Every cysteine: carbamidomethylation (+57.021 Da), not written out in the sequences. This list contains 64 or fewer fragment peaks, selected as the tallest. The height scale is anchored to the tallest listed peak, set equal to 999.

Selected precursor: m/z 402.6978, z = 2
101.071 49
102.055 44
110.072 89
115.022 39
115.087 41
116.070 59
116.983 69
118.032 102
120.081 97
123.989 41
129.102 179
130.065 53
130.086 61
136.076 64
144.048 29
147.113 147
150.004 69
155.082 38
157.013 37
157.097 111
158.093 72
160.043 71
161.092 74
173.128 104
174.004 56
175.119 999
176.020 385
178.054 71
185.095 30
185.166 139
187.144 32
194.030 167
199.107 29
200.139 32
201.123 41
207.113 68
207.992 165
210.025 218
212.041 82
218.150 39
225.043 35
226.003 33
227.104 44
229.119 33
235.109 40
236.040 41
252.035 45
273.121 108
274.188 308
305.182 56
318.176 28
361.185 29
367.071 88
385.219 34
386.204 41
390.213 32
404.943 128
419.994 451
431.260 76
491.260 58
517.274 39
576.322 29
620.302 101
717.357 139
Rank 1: SPEWSAK - 0.90
Mods: none
Formula: C36H53N9O12
Calculated monoisotopic mass: 803.3814 Da
Explained intensity: 16%
Cleavages seen: 6 of 6
Measured neutral mass: 803.381 Da
Order not fixed by the main ion series: none
Explained peaks: {"y1-H2O": 129.10, "y1": 147.11, "y6": 717.36, "a2": 157.10, "y5": 620.30, "y1-NH3": 130.09, "y4": 491.26, "y3": 305.18, "immonium E": 102.06, "y2-NH3": 201.12, "y2": 218.15, "y2-H2O": 200.14, "b2": 185.10}

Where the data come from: Proteins were cut into peptides with trypsin. Data acquired on Orbitrap Fusion. Processing: isotope clusters collapsed and converted to charge 1; other peaks left as measured.